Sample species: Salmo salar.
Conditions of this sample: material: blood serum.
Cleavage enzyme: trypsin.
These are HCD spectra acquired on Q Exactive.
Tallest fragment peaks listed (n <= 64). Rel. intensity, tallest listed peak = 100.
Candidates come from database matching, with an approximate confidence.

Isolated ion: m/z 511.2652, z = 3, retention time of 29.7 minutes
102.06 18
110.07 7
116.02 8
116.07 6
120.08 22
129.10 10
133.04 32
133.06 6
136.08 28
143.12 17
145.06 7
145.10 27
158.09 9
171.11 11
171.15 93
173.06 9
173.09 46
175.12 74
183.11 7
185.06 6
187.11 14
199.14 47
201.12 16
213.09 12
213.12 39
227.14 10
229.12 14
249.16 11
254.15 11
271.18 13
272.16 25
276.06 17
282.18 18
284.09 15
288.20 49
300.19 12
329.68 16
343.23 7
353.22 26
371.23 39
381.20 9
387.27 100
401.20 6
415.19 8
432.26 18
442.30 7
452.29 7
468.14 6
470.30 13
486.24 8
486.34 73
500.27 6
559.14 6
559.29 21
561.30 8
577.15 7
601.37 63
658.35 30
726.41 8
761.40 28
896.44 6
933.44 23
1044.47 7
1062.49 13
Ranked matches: {"VVTAVEGDC[+57.0215]DVVLR": 0.99}
Chemical formula: C64H110N18O23S
Theoretical neutral mass: 1530.7712 Da
Error: +1.7 ppm
Order taken from the database: G7-D8
Annotated peaks: 175.12 is y1 | 288.20 is y2 | 387.27 is y3 | 486.34 is y4 | 601.37 is y5 | 761.40 is y6 | 381.20 is y6++ | 933.44 is y8 | 1062.49 is y9 | 199.14 is b2 | 300.19 is b3 | 371.23 is b4 | 470.30 is b5 | 158.09 is y1-NH3 | 271.18 is y2-NH3 | 1044.47 is y9-H2O | 282.18 is b3-H2O | 353.22 is b4-H2O | 452.29 is b5-H2O | 171.15 is a2 | 343.23 is a4 | 442.30 is a5 | 143.12 is int. AV-CO | 145.06 is int. GD-CO | 145.10 is int. TA-CO | 171.11 is int. AV | 173.06 is int. GD | 173.09 is int. TA | 183.11 is int. VT-H2O | 201.12 is int. VT | 229.12 is int. VE | 254.15 is int. VTA-H2O | 272.16 is int. VTA | 276.06 is int. DC[+57.0215] | 401.20 is int. TAVE | 102.06 is immonium E | 133.04 is immonium C(cam)